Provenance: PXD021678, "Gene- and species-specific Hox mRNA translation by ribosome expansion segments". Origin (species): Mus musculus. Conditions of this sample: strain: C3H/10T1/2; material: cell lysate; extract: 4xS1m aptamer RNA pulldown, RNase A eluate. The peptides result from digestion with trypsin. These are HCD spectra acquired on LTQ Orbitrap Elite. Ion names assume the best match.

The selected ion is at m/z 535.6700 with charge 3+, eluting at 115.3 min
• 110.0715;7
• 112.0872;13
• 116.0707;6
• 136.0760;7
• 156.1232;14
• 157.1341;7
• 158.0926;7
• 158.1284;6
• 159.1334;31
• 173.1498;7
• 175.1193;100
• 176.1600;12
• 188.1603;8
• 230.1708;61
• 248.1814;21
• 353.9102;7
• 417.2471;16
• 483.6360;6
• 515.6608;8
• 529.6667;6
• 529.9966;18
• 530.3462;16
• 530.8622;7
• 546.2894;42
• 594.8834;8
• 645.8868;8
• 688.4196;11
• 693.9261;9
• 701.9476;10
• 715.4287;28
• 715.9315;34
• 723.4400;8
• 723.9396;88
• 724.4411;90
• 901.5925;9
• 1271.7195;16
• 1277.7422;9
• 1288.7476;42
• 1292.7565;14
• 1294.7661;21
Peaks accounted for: 175.1193 -> y1, 230.1708 -> whole tag, 546.2894 -> y4, 529.9966 -> precursor-NH3+++, 417.2471 -> y3, 112.0872 -> imm(R-NH3), 594.8834 -> b4++, 158.0926 -> y1-NH3, 529.6667 -> precursor-H2O+++
Proposed peptide: (+229.16)-K(+229.16)K(+229.16)DELER [0.95]
Modified residues: a TMT 6/10/11-plex tag on the N-terminus, a TMT 6/10/11-plex tag on K1 and a TMT 6/10/11-plex tag on K2 | Chemical formula: C62[13C]12H128N15[15N]3O20 | Calculated monoisotopic mass: 1603.9866 Da | Precursor error: +1.0 ppm | Taxon: Mus musculus